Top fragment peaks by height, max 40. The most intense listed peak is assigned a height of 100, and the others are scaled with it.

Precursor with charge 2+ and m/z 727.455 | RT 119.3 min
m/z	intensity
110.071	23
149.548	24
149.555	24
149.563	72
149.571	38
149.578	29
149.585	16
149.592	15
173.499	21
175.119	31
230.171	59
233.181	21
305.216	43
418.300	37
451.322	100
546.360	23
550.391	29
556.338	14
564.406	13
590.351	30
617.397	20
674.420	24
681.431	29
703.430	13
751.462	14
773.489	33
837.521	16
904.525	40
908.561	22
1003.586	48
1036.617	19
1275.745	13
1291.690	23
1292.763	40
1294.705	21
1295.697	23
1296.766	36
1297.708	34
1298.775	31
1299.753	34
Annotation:
y1 451.322
y2 550.391
y3 681.431
y5 837.521
y6 908.561
y7 1036.617
b1 418.300
b2 546.360
b3 617.397
b4 674.420
b5 773.489
b6 904.525
whole tag 305.216
Possible sequences: {"[TMTpro]-LQAGVMVK[TMTpro]": "confident"}
Modified residues: a TMTpro tag on the N-terminus and a TMTpro tag on K8; Molecular formula: C53[13C]14H118N12[15N]4O16S; Share of listed intensity explained: 36%; Bond coverage: 7 of 7; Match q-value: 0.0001; Source protein: Protein CIP2A (Cip2a, Q8BWY9); Position in protein: 606-613

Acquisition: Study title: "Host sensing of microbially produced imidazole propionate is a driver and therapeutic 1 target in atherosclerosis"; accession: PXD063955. Derived from Mus musculus. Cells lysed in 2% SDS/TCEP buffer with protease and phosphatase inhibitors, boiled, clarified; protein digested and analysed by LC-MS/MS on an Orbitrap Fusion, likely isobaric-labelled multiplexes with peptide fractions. Enzymatic digestion was performed using trypsin. How were the spectra acquired? On Orbitrap Fusion, using HCD.